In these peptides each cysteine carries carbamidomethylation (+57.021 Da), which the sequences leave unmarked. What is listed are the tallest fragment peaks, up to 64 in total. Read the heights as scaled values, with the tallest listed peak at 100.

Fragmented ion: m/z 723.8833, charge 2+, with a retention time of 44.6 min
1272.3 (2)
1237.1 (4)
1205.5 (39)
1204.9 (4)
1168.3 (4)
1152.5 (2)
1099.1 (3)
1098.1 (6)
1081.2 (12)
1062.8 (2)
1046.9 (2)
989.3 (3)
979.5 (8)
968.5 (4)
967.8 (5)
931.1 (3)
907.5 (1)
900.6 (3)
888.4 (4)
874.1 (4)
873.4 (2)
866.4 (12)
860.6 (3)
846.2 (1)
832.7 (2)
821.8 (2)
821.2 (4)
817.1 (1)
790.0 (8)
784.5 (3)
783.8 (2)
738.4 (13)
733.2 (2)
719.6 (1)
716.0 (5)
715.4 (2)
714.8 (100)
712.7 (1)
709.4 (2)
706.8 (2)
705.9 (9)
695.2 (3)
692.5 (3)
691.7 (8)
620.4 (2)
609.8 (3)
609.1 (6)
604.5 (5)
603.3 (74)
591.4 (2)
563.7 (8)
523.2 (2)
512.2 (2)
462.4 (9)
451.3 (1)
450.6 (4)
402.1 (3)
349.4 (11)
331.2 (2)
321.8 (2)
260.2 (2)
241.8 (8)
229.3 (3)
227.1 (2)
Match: QLPELQEFLSSR
Probability correct: 99%
Could also be: none in contention
Modified residues: none
Monoisotopic mass: 1445.7514 Da
Error: +0.4 ppm
Backbone bonds with an ion: 6 of 11
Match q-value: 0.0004
Protein: Putative patatin/cPLA2 family phospholipase (C8U37_10845, A0A2T5IKX4)
Species: Trichococcus patagoniensis
Order not shown by the fragments: Q1-L2, P3-E4, E7-F8, S10-R12
Ions assigned:
mz,ion
714.8,precursor-H2O²⁺
603.3,y10²⁺
1205.5,y10
738.4,y6
866.4,y7
349.4,y3
462.4,y4
241.8,b2
979.5,y8
692.5,b6-NH3

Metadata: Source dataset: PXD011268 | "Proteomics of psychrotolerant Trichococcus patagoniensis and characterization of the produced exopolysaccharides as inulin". The analysed material came from Trichococcus patagoniensis. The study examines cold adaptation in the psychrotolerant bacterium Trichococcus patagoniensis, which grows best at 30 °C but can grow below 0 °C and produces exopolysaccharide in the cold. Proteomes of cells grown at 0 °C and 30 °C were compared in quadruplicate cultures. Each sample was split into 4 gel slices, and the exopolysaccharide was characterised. Conditions of this sample: strain: DSM 18806T; material: cells; treatment: growth at 30 °C; extract: French press lysate, in-gel tryptic digest; fraction: gel slice c. Proteolysis: trypsin. Spectra were acquired by CID fragmentation; the instrument was LTQ Orbitrap. Fragment m/z values are accurate only to about 0.5.